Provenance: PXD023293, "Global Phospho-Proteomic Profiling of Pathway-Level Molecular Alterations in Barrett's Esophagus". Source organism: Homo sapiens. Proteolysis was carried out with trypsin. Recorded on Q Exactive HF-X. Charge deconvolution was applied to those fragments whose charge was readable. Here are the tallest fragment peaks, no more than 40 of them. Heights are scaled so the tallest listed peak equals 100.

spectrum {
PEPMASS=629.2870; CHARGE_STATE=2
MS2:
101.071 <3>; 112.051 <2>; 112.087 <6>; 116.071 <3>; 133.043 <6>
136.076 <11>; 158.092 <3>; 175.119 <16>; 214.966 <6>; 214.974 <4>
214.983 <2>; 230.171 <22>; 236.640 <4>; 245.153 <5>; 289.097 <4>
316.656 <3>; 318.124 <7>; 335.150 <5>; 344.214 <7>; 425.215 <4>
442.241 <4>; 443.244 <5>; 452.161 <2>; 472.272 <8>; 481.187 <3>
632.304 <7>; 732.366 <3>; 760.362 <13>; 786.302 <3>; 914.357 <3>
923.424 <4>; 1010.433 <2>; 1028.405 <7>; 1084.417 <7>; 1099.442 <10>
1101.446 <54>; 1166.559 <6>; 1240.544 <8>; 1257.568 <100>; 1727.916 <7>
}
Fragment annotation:
- precursor, 1257.57
- intact tag, 230.17
- y1, 175.12
- b4, 760.36
- Y immonium, 136.08
- b2, 472.27
- y2-NH3, 318.12
- b3, 632.30
- b1, 344.21
- C(cam) immonium, 133.04
- R-NH3 immonium, 112.09
- y2, 335.15
- b5, 923.42
- a4, 732.37
- y1-NH3, 158.09
- y5, 786.30
- y6, 914.36
- Q immonium, 101.07
- y3-NH3, 481.19
- internal-C[+57.0215]QY, 452.16
Peptide call: [+229.1629]-NQC[+57.0215]QYC[+57.0215]R
Estimated confidence: firm, 99%
Lower-ranked matches: none in contention
Error: +0.1 ppm | Matched intensity: 61% | Cleavages seen: 6 of 6 | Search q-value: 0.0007 | Measured neutral mass: 1256.559 Da